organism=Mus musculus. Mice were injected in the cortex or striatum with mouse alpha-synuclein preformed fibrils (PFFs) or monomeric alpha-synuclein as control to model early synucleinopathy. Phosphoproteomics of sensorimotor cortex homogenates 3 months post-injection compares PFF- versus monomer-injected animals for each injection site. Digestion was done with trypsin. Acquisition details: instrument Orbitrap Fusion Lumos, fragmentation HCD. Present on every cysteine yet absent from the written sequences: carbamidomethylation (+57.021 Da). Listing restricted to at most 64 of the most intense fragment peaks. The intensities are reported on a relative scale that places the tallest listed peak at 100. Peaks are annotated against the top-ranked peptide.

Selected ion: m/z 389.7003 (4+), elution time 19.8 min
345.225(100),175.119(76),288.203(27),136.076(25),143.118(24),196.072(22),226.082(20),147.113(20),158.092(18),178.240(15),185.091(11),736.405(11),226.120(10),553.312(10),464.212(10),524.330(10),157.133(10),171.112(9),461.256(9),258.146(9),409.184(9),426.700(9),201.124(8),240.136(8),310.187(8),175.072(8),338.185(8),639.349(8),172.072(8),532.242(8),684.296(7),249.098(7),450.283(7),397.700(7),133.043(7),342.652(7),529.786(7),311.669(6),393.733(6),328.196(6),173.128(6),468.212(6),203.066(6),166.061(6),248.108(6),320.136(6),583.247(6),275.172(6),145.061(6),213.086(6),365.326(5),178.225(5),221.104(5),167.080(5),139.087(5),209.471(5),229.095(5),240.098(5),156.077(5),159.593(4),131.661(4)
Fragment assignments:
175.119: y1
288.203: y2
345.225: y3
203.066: b2
583.247: b5
684.296: b6
342.652: b6²⁺
464.212: b9²⁺
158.092: y1-NH3
328.196: y3-NH3
426.700: b8-H2O²⁺
175.072: a2
229.095: int(GNG)
338.185: int(HTV)
Likeliest peptide: DSKDHTVSGNGLGIR
Estimated confidence: 99%
PTMs: none | Formula: C63H106N22O24 | Share of listed intensity explained: 41% | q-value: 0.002 | From protein: Protein piccolo (Pclo, Q9QYX7) | Observed mass: 1554.772 Da